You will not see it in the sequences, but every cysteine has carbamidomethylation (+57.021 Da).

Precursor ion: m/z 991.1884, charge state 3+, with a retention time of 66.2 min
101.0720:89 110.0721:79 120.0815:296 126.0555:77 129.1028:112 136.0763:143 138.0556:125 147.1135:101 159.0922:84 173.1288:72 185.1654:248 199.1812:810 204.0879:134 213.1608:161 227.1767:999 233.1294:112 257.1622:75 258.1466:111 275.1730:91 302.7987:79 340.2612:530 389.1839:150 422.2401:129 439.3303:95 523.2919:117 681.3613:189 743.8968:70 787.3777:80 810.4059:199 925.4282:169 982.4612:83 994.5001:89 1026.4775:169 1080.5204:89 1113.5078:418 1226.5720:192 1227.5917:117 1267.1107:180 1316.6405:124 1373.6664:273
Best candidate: IILVSSSLGDREQSLFLSTDEGTTFQK (high)
Chemical formula: C130H211N33O46; Monoisotopic mass: 2970.5186 Da; Error: +8.3 ppm; Matched intensity: 76%; Cleavages seen: 13 of 26; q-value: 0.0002; Protein: Sortilin-related VPS10 domain containing receptor 2 (Sorcs2, D3ZW09); Organism: Rattus norvegicus; Stretches of unproven order: S5-L15, F16-L17, G22-T23
Identified fragments:
101.0720 89 immonium Q
110.0721 79 ?
120.0815 296 immonium F
126.0555 77 ?
129.1028 112 y1-H2O
136.0763 143 ?
138.0556 125 ?
147.1135 101 y1
159.0922 84 ?
173.1288 72 ?
185.1654 248 internal LV-CO
199.1812 810 a2
204.0879 134 ?
213.1608 161 internal LV
227.1767 999 b2
233.1294 112 ?
257.1622 75 y2-H2O
258.1466 111 y2-NH3
275.1730 91 y2
302.7987 79 ?
340.2612 530 b3
389.1839 150 ?
422.2401 129 y3
439.3303 95 b4
523.2919 117 y4
681.3613 189 y6
743.8968 70 ?
787.3777 80 ?
810.4059 199 y7
925.4282 169 y8
982.4612 83 ?
994.5001 89 ?
1026.4775 169 y9
1080.5204 89 ?
1113.5078 418 y10
1226.5720 192 ?
1227.5917 117 ?
1267.1107 180 y23 2+
1316.6405 124 y24 2+
1373.6664 273 y12

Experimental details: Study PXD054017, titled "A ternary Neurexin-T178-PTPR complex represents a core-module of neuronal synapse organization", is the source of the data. Organisms in this study: Mus musculus and Rattus norvegicus. Digestion enzyme: trypsin. The fragments were produced by HCD.